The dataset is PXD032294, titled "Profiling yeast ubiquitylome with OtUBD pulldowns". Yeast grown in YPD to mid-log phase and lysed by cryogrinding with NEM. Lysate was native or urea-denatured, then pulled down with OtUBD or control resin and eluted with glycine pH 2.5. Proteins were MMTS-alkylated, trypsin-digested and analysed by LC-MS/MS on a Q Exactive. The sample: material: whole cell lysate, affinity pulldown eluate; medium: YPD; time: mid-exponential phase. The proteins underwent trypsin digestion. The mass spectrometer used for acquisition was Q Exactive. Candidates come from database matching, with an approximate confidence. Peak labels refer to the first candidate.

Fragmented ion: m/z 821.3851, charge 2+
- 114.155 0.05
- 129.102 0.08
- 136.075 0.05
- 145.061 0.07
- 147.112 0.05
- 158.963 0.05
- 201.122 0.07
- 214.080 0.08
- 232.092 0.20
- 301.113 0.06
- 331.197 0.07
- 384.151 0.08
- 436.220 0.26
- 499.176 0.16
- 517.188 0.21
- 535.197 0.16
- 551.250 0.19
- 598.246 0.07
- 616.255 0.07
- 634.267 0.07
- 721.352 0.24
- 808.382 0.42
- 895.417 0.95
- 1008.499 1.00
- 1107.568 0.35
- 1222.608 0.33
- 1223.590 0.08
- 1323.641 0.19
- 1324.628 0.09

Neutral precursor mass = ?
The value is 1640.756 Da, the product of (m/z − 1.00728) and 2.

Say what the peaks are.
129.10 is y1-18; 145.06 is b2; 147.11 is y1; 201.12 is y2-17; 214.08 is b3-18; 232.09 is b3; 301.11 is b4-18; 436.22 is y4; 517.19 is b6-18; 535.20 is b6; 551.25 is y5; 616.26 is b7-18; 634.27 is b7; 721.35 is y7; 808.38 is y8; 895.42 is y9; 1008.50 is y10; 1107.57 is y11; 1222.61 is y12; 1323.64 is y13

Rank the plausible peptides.
SGSSTDVLSSGIDSMAK (99%)

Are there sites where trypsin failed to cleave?
The peptide contains none.